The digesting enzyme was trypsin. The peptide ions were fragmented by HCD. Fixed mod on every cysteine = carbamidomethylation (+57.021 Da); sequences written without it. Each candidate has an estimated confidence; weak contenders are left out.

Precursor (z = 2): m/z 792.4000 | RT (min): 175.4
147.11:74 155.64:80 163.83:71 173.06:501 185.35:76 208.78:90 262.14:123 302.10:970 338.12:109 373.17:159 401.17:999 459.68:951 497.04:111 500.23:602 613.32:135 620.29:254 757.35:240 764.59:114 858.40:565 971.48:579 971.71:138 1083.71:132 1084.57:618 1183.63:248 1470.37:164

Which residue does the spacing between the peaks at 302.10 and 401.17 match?
That is a gap of 99.07, so it matches valine (V) (residue mass 99.07).

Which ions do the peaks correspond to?
147.11 is y1+ +K | 262.14 is y2+ +D | 620.29 is y6+ | 757.35 is y7+ +H | 858.40 is y8+ +T | 971.48 is y9+ +L | 1084.57 is y10+ +L | 1183.63 is y11+ +V | 173.06 is b1+ +[Carbamyl]-E | 302.10 is b2+ +E | 401.17 is b3+ +V | 500.23 is b4+ +V | 613.32 is b5+ +L | 373.17 is a3+

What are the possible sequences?
[Carbamyl]-EEVVLLTHGDSVDK
Certainty: near certain, 99%

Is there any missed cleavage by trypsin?
None present.

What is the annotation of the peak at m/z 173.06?
The identity of the m/z 173.06 peak is b1+: the first residue (E), charge 1+.

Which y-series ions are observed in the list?
y1, y2, y6, y7, y8, y9, y10 and y11.

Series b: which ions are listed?
b1, b2, b3, b4 and b5.